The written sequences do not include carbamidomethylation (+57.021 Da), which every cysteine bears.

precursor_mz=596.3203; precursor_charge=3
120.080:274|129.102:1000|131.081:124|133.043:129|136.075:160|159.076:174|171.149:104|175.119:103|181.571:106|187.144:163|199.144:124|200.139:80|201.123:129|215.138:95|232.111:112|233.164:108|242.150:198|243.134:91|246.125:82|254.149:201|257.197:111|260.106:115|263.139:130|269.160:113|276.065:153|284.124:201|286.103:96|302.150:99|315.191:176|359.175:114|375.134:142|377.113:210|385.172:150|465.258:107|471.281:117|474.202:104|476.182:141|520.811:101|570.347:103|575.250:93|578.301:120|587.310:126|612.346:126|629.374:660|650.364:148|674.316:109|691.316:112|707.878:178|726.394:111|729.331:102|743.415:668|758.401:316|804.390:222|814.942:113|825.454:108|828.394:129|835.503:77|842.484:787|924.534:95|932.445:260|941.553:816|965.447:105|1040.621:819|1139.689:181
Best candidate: GTLTDCVVVVNPQTKR - near certain, 99%
Mods: only the fixed ones; Theoretical neutral mass: 1785.9407 Da; Error: -0.9 ppm; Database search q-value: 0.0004; Protein: Heterogeneous nuclear ribonucleoprotein A0 (HNRNPA0, Q13151); Location: 31-46; Residues the ladder does not order: G1-T2, P12-K15
Ion assignments: 131.081 (a2), 133.043 (imm C(cam)), 159.076 (b2), 171.149 (int(VV-CO)), 175.119 (y1), 187.144 (int(TL-CO)), 199.144 (int(VV)), 215.138 (int(TL)), 232.111 (int(CV-CO)), 254.149 (b3-H2O), 260.106 (int(CV)), 276.065 (int(DC)), 315.191 (y5 2+), 359.175 (int(CVV)), 375.134 (int(DCV)), 377.113 (int(TDC)), 471.281 (y8 2+), 474.202 (int(DCVV)), 476.182 (int(TDCV)), 520.811 (y9 2+), 570.347 (y10 2+), 612.346 (y5-NH3), 629.374 (y5), 650.364 (y11 2+), 707.878 (y12 2+), 726.394 (y6-NH3), 729.331 (b7-H2O), 743.415 (y6), 758.401 (y13 2+), 814.942 (y14 2+), 825.454 (y7-NH3), 828.394 (b8-H2O), 842.484 (y7), 924.534 (y8-NH3), 941.553 (y8), 1040.621 (y9), 1139.689 (y10)

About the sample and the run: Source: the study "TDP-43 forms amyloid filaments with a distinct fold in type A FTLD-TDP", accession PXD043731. Biological source: Homo sapiens. Protease used: chymotrypsin. Instrument: Orbitrap Eclipse; fragmentation: HCD.